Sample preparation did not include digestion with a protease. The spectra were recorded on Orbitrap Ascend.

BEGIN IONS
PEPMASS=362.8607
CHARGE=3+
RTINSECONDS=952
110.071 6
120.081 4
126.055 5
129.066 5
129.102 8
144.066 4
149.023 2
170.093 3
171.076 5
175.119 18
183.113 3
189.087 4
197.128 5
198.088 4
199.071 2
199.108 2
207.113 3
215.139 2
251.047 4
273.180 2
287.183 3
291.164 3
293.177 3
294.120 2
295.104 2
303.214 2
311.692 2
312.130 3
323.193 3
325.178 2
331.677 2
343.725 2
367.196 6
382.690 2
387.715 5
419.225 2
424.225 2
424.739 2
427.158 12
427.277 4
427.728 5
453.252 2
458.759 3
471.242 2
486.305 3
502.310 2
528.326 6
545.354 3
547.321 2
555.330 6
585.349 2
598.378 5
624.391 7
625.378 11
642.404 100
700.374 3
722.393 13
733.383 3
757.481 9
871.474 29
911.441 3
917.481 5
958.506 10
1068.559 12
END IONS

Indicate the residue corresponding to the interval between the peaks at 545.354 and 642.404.
They sit 97.050 apart, and that matches proline (P) (residue mass 97.053).

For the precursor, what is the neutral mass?
In daltons, 1085.560, from (m/z − 1.00728) × 3.

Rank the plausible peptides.
1. QSNDPTLRR: secure

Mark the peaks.
175.119 (y1+), 545.354 (y4+), 273.180 (y4++), 642.404 (y5+), 871.474 (y7+), 291.164 (y7+++), 958.506 (y8+), 427.277 (y3-NH3+), 528.326 (y4-NH3+), 624.391 (y5-H2O+), 625.378 (y5-NH3+), 427.728 (y7-NH3++), 471.242 (y8-NH3++), 198.088 (b2-H2O+), 199.071 (b2-NH3+), 312.130 (b3-H2O+), 427.158 (b4-H2O+), 197.128 (TL-H2O internal), 199.108 (PT internal), 215.139 (TL internal)